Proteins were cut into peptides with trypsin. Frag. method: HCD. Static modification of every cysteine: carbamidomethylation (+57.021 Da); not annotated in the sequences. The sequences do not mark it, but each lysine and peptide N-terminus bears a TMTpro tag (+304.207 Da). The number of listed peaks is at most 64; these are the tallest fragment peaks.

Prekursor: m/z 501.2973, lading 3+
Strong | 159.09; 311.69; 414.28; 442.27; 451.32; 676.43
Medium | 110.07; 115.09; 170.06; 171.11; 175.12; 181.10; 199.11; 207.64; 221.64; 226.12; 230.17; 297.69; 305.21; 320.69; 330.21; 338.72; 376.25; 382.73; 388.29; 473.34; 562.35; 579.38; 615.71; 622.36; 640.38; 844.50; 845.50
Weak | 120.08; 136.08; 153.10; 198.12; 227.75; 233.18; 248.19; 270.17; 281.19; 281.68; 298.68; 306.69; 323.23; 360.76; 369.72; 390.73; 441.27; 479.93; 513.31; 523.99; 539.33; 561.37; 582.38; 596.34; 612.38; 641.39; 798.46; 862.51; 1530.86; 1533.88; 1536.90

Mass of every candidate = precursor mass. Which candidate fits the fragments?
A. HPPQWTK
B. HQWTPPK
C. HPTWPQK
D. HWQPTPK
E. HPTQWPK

C fits best. Matched b and y fragment ions: 6 for A, 3 for B, 11 for C, 3 for D and 8 for E.

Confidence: very high
Assignments: 442.27 = b1 | 676.43 = y3 | 159.09 = immonium W | 451.32 = y1 | 311.69 = b3-H2O++ | 414.28 = a1 | 110.07 = immonium H | 579.38 = y2 | 338.72 = y3++ | 305.21 = intact tag | 320.69 = b3++ | 622.36 = b3-H2O | 562.35 = y2-NH3 | 181.10 = internal PT-H2O | 640.38 = b3 | 221.64 = b1++ | 171.11 = internal PT-CO | 330.21 = y3-NH3++ | 226.12 = internal PQ | 199.11 = internal PT | 844.50 = y4-H2O | 270.17 = b2++ | 862.51 = y4 | 281.68 = y2-NH3++ | 612.38 = a3 | 198.12 = internal PQ-CO | 561.37 = y2-H2O | 539.33 = b2